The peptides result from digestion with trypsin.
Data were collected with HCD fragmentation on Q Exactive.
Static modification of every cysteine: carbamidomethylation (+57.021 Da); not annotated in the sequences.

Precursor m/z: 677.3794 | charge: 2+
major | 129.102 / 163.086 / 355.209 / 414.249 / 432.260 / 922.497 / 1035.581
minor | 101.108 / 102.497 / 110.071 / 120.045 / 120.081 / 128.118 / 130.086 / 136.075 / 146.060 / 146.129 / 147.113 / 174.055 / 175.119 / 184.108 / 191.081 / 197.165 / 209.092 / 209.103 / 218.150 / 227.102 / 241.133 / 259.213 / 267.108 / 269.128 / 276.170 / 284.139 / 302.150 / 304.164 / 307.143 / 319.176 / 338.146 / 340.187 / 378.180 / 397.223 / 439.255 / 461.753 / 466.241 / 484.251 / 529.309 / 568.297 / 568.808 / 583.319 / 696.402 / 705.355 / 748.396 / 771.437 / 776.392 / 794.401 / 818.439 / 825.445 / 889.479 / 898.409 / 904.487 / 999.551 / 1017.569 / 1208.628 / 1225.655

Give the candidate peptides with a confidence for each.
KW(kyn)LPELVEHAK
Probability correct: 0.90

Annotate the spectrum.
y1 = 147.113; y2 = 218.150; y3 = 355.209; y4 = 484.251; y5 = 583.319; y6 = 696.402; y7 = 825.445; y8 = 922.497; y8^2 = 461.753; y9 = 1035.581; y10 = 1225.655; b2 = 319.176; b3 = 432.260; b4 = 529.309; b6 = 771.437; b8 = 999.551; b9^2 = 568.808; y1-18 = 129.102; y1-17 = 130.086; y4-18 = 466.241; y8-18 = 904.487; y9-18 = 1017.569; y10-17 = 1208.628; b2-17 = 302.150; b3-18 = 414.249; a1 = 101.108; int PE-18 = 209.092; int HA = 209.103; int PE = 227.102; int EH = 267.108; int W(kyn)L-28 = 276.170; int W(kyn)L = 304.164; int EHA = 338.146; int LPE = 340.187; int PELV = 439.255; int PELVE = 568.297; int PELVEH = 705.355; imm(H) = 110.071

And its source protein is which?
Methylmalonate-semialdehyde/malonate-semialdehyde dehydrogenase [acylating], mitochondrial (ALDH6A1, Q02252), residues 331 to 341.

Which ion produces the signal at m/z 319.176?
m/z: 319.176 | Ion: b2 | Description: the first 2 residues (KW), charge 1+

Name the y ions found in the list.
y1, y2, y3, y4, y5, y6, y7, y8, y9 and y10.

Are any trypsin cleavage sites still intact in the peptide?
1; cleavage was missed after K1.